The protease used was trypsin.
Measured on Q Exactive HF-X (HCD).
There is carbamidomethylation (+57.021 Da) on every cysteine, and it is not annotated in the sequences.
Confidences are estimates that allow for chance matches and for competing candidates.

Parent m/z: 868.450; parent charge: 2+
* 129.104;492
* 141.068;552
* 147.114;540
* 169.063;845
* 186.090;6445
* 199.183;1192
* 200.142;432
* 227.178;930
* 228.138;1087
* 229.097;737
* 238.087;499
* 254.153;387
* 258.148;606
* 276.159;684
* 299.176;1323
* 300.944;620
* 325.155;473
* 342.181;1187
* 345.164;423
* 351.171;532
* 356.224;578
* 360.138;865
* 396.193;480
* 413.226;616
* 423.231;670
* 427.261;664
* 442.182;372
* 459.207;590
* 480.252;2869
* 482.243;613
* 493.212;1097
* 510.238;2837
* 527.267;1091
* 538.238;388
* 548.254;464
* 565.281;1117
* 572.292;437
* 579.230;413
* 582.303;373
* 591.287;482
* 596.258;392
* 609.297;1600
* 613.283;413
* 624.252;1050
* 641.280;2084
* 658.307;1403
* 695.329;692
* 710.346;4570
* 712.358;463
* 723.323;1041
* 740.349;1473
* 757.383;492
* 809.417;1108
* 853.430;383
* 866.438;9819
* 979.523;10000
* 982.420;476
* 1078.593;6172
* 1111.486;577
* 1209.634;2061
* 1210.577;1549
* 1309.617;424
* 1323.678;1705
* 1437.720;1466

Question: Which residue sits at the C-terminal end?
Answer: That is lysine (K).

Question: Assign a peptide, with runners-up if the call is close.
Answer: ANLNNMVIGVTEGFEK
ID confidence: 0.99
Not ruled out: -

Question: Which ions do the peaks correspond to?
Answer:
* 129.104 = y1-H2O
* 147.114 = y1
* 169.063 = b2-NH3
* 186.090 = b2
* 200.142 = internal-NL-CO
* 228.138 = internal-NL
* 229.097 = internal-NN
* 258.148 = y2-H2O
* 276.159 = y2
* 299.176 = b3
* 342.181 = internal-NLN
* 345.164 = internal-NMV
* 360.138 = internal-NNM
* 396.193 = b4-NH3
* 423.231 = y3
* 459.207 = internal-NNMV
* 480.252 = y4
* 510.238 = b5-NH3
* 527.267 = b5
* 591.287 = y5-H2O
* 609.297 = y5
* 641.280 = b6-NH3
* 658.307 = b6
* 710.346 = y6
* 740.349 = b7-NH3
* 757.383 = b7
* 809.417 = y7
* 853.430 = b8-NH3
* 866.438 = y8
* 979.523 = y9
* 1078.593 = y10
* 1209.634 = y11
* 1323.678 = y12
* 1437.720 = y13
Probably mixed in: LIEAVVETDEDLMMK (2+, m/z 868.44): b2 227.178, b3 356.224, b4 427.261, y9 1111.486, y11 1309.617